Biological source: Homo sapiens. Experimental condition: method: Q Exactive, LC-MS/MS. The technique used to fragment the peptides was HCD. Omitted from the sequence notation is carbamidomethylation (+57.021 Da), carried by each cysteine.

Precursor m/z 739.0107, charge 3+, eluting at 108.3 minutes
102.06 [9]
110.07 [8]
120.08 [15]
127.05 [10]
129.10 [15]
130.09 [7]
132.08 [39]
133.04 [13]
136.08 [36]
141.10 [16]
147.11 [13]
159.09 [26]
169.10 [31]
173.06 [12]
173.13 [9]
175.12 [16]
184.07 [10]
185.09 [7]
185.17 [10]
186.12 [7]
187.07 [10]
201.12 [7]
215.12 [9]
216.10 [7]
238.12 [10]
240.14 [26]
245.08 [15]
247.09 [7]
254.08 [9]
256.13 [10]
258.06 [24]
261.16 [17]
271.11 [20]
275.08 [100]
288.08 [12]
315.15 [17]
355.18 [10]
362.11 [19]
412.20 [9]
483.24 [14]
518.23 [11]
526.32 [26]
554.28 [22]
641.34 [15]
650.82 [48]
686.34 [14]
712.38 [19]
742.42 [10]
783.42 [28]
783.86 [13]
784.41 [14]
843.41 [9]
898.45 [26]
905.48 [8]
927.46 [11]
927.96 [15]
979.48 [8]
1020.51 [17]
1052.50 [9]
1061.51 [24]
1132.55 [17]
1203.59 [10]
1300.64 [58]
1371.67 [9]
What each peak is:
175.12 y1
526.32 y4
641.34 y5
712.38 y6
783.42 y7
898.45 y8
1061.51 y9
1132.55 y10
1203.59 y11
1300.64 y12
650.82 y12²⁺
1371.67 y13
686.34 y13²⁺
843.41 y16²⁺
927.46 y18²⁺
275.08 b2
362.11 b3
258.06 b2-NH3
247.09 a2
141.10 internal PA-CO
169.10 internal PA
185.09 internal SP
187.07 internal DA
238.12 internal SPA-H2O
240.14 internal AAP
256.13 internal SPA
315.15 internal AWG
355.18 internal PAW
412.20 internal PAWG
483.24 internal PAWGA
518.23 internal PAAYD
554.28 internal PAWGAA
110.07 imm H
133.04 imm C(cam)
136.08 imm Y
159.09 imm W
927.96 y18²⁺+i
Likeliest peptide: NCSPAWGAAPAAYDAADTHLR
Conf.: 99%
Modified residues: only the fixed ones
Theoretical neutral mass: 2213.9913 Da
Precursor error: +8.6 ppm
Intensity explained: 70%
Backbone bonds with an ion: 14 of 20
Protein: Guanidinoacetate N-methyltransferase (GAMT, Q14353)
Protein's organism: Homo sapiens
Neutral mass: 2214.010 Da
Order not fixed by the main ion series: N1-C2, P4-A5, W6-A8, T18-L20